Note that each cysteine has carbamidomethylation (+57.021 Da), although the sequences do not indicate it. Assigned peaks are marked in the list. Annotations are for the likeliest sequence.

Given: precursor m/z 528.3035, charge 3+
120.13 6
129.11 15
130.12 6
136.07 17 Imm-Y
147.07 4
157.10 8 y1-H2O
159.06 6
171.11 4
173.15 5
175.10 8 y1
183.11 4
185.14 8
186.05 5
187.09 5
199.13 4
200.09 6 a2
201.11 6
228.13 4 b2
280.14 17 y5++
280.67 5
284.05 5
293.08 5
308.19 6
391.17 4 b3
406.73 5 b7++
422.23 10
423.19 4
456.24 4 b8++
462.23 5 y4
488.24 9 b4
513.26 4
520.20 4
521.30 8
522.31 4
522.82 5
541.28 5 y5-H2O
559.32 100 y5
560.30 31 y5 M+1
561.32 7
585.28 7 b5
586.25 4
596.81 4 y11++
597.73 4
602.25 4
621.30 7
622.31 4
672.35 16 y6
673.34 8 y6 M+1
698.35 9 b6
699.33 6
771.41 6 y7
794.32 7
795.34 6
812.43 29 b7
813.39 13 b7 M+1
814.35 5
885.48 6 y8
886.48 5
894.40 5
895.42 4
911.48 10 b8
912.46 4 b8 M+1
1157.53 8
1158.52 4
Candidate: QVYPPINVLPSLSR, 99%
Modifications: none
Formula: C73H119N19O20
Matched intensity: 61%
Bond coverage: 10 of 13
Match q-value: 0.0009
Stretches of unproven order: Q1-V2, S11-S13

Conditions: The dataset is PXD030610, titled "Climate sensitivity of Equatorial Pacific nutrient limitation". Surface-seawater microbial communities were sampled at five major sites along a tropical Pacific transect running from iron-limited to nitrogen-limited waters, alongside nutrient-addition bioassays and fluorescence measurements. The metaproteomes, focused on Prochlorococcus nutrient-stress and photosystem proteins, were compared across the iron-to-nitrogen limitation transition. Sample details: organism: marine plankton community; material: filtered near-surface seawater particles. Protease for the digest: trypsin. Recorded with HCD fragmentation (instrument: Orbitrap Fusion). Low-resolution MS/MS; allow 0.5 m/z on fragment masses.